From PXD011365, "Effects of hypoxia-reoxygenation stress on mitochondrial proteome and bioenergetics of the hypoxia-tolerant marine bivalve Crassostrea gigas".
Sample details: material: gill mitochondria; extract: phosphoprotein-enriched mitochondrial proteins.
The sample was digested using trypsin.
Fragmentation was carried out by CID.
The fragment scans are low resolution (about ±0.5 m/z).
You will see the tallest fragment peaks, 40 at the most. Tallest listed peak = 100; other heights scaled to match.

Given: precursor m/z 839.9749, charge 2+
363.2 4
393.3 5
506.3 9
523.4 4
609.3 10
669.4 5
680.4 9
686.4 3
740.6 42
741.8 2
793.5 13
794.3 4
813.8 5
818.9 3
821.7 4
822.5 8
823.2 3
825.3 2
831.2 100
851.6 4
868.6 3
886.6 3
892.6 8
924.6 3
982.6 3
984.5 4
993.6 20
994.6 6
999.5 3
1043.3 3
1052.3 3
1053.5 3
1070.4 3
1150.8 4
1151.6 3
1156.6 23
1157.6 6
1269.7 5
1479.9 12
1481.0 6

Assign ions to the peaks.
y3 = 363.2; y5 = 609.3; y6 = 680.4; y7 = 793.5; y8 = 892.6; y9 = 993.6; y10 = 1156.6; y11 = 1269.7; y13 = 1479.9; y13++ = 740.6; b5 = 523.4; b6 = 686.4; b8 = 886.6; b4-NH3 = 393.3; b5-NH3 = 506.3; b6-NH3 = 669.4; b8-H2O = 868.6; b9-NH3 = 982.6; precursor-H2O++ = 831.2; y9 M+1 = 994.6; y10 M+1 = 1157.6; y13 M+1 = 1481.0

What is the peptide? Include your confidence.
QAPLLYTVIAFVSEK (high)